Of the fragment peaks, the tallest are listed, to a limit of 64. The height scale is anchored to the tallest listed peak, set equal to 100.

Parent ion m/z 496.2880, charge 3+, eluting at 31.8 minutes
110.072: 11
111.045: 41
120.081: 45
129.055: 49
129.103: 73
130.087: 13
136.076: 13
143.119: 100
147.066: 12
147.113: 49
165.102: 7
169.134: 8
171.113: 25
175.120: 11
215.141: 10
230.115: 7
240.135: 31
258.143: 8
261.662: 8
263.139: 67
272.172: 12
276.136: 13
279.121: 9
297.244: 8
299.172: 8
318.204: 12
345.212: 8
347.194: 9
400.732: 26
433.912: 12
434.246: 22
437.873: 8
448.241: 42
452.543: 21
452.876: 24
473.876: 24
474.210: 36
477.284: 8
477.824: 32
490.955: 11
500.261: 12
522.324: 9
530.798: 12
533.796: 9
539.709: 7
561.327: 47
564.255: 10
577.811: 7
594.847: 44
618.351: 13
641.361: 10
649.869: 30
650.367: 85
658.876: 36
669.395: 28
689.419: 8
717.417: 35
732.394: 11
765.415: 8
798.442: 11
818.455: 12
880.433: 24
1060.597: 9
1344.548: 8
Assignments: y1 +K (147.113), y3 +AE (347.194), y4 +T (448.241), y5 +L (561.327), y6 +K (689.419), y6++ (345.212), y7 +E (818.455), y9 +LE (1060.597), y9++ (530.798), y10++ +K (594.847), y11++ +Q (658.876), y12+++ +L (477.284), b2 +GL (171.113), b3 +Q (299.172), b6 +KLE (669.395), b7 +E (798.442), y1-H2O (129.103), y1-NH3 (130.087), y2-H2O (258.143), y7-H2O++ (400.732), y11-H2O++ (649.869), y11-NH3++ (650.367), a2 (143.119), internal LT (215.141)
Possible sequences: {"GLQKLEEKLTAEK": 0.99}
Precursor mass error: +1.3 ppm; Backbone bonds with an ion: 10 of 12; Neutral mass: 1485.842 Da

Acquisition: The sample material stems from Homo sapiens. Fragmentation was carried out by HCD.